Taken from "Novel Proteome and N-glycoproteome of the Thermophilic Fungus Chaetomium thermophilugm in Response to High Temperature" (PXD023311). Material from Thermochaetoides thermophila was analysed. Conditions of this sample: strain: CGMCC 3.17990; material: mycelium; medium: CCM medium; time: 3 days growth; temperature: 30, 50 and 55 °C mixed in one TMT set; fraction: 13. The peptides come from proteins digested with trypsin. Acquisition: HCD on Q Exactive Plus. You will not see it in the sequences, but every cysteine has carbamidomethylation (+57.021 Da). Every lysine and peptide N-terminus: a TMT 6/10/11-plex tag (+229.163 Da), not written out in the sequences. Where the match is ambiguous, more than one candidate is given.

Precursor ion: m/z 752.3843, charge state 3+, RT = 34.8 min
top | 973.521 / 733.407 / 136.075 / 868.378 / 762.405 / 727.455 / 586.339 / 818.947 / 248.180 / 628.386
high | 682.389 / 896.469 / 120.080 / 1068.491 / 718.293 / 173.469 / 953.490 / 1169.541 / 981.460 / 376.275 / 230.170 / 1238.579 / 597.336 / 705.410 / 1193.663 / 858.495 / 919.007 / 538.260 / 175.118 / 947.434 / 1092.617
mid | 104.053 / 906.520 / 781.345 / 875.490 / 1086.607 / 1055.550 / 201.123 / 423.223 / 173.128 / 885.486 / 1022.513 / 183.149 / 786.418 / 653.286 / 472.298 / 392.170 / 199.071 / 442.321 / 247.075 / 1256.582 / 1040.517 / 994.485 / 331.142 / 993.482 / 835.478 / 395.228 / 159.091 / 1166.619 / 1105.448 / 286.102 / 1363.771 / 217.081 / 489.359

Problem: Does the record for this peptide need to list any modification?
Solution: The answer is no.

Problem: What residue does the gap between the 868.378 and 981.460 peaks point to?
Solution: The gap amounts to 113.082; the matching residue is leucine or isoleucine (L/I) at residue mass 113.084.

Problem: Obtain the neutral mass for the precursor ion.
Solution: Take the m/z, subtract 1.00728, multiply what remains by 3, and you get 2254.131 Da.

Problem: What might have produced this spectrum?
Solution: LVADVMDLTSISQDEAYR (confidence 99%)

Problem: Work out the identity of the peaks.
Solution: {"Imm-M": 104.053, "Imm-Y": 136.075, "y1": 175.118, "whole tag": 230.170, "b2": 442.321, "y4": 538.260, "b4": 628.386, "y5": 653.286, "b5": 727.455, "y6": 781.345, "b6": 858.495, "y7": 868.378, "b7": 973.521, "y8": 981.460, "y9": 1068.491, "b8": 1086.607, "y10": 1169.541}

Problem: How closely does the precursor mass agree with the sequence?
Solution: Calculation gives m/z 752.3857, hence an error of -1.9 ppm.

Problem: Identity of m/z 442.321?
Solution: You are looking at b2 at m/z 442.321, which corresponds to the first 2 residues (LV), charge 1+.